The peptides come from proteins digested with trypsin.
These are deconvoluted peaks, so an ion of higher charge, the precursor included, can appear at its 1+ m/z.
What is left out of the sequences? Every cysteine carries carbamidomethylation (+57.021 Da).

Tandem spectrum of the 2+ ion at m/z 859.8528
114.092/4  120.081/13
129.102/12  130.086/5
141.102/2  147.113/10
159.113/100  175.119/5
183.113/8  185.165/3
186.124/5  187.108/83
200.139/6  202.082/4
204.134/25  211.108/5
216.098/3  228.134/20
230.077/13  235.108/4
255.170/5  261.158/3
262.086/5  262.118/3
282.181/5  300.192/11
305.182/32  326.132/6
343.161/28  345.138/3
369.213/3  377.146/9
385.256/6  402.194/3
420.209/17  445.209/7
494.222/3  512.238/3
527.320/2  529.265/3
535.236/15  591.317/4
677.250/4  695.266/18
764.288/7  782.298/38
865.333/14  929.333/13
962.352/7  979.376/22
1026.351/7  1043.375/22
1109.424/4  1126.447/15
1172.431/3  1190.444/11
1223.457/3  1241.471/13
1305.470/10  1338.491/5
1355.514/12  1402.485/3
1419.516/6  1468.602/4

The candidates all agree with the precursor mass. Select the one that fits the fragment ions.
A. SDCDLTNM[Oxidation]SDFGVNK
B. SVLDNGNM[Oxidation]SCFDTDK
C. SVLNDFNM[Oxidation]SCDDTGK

Option C, SVLNDFNM[Oxidation]SCDDTGK.

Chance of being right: 0.99
Fragment annotation:
120.08 → Imm-F
129.10 → y1-18
130.09 → y1-17
147.11 → y1
159.11 → a2
186.12 → y2-18
187.11 → b2
200.14 → internal LN-28
202.08 → internal ND-28
204.13 → y2
228.13 → internal LN
230.08 → internal ND
262.09 → internal NM[Oxidation]
262.12 → internal FN
282.18 → b3-18
300.19 → b3
305.18 → y3
343.16 → internal LND
377.15 → internal NDF
402.19 → y4-18
420.21 → y4
512.24 → b5-17
529.27 → b5
535.24 → y5
677.25 → y6-18
695.27 → y6
764.29 → y7-18
782.30 → y7
865.33 → y8-64
929.33 → y8
979.38 → y9-64
1026.35 → y9-17
1043.38 → y9
1126.45 → y10-64
1172.43 → y10-18
1190.44 → y10
1241.47 → y11-64
1305.47 → y11
1355.51 → y12-64
1402.49 → y12-17
1419.52 → y12
1468.60 → y13-64